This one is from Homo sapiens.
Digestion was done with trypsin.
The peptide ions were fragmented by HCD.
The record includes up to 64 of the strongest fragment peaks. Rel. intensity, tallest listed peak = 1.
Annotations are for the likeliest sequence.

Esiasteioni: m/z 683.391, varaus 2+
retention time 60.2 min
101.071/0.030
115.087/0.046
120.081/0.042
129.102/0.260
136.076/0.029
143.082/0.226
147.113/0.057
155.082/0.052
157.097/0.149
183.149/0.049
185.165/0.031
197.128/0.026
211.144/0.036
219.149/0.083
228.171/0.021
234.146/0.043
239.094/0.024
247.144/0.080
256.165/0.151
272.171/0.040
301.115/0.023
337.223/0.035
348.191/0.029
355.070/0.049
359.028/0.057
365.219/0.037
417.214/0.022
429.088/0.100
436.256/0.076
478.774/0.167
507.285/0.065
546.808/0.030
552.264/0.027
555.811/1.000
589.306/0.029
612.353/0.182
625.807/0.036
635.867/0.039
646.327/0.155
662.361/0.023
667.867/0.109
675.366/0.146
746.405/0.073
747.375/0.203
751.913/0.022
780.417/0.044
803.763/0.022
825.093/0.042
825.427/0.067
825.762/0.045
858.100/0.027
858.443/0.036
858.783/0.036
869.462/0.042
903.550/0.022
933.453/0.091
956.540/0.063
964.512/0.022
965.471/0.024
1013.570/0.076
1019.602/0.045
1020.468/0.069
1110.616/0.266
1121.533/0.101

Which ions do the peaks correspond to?
y1 = 147.113, y6 = 675.366, y7 = 746.405, y9 = 956.540, y9^2 = 478.774, y10 = 1013.570, y11 = 1110.616, y11^2 = 555.811, y12^2 = 612.353, b1 = 143.082, b2 = 256.165, y1-18 = 129.102, y11-18^2 = 546.808, a1 = 115.087, a2 = 228.171, int. PG = 155.082, int. LP-28 = 183.149, int. LP = 211.144, int. LPGP = 365.219, int. PGPIA = 436.256

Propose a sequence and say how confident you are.
* (carb)-VLPGPIAPESSKK (99%)

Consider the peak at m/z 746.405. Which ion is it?
Ion y7 is the peak at m/z 746.405: the last 7 residues (APESSKK), charge 1+.

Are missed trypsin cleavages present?
The peptide has 1, after K12.

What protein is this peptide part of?
Chromodomain-helicase-DNA-binding protein 8 (CHD8, Q9HCK8), residues 2405 to 2417.

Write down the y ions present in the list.
y1, y6, y7, y9, y10, y11 and y12.